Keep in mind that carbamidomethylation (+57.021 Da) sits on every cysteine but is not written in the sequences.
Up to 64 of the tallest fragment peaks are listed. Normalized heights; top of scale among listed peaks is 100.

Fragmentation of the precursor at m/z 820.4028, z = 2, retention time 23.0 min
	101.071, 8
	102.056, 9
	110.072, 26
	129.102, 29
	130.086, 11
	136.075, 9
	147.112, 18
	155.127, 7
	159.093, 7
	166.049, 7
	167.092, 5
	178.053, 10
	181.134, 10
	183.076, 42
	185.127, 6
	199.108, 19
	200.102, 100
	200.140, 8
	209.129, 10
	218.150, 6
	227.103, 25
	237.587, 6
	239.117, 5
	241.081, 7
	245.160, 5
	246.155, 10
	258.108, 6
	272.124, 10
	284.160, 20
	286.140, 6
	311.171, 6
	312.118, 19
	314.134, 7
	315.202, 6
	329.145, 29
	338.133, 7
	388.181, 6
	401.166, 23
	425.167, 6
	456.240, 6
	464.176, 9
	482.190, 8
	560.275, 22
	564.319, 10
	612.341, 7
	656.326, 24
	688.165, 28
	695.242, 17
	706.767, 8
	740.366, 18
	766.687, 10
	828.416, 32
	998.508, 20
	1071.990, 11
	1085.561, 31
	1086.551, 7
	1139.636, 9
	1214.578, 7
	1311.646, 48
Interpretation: AQEPESGLSEETQVK(+8)
ID confidence: probable
Elemental formula: C61[13C]6H110N16[15N]2O29 | Matched intensity: 46% | Taxon: Homo sapiens | Order taken from the database: A1-Q2, P4-E5, S6-L8, S9-E10, E11-V14
Peaks accounted for: [(101.07, "imm(Q)"), (102.06, "imm(E)"), (155.13, "y1"), (183.08, "b2-NH3"), (199.11, "EP-CO internal"), (200.10, "b2"), (227.10, "EP internal"), (258.11, "QE internal"), (312.12, "b3-NH3"), (314.13, "PES internal"), (329.15, "b3"), (612.34, "y5"), (656.33, "y12++"), (828.42, "y7"), (1085.56, "y10"), (1311.65, "y12")]

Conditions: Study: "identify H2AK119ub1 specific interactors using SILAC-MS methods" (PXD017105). Sample organism: Homo sapiens. Sample details: strain: HEK293T; material: nuclear extract pull-down; extract: mononucleosome pull-down, in-gel digest; bait: H2AK119ub1 mononucleosome and unmodified H2A mononucleosome mixed. Proteins were cut into peptides with trypsin. Spectra from Q Exactive, fragmentation method HCD.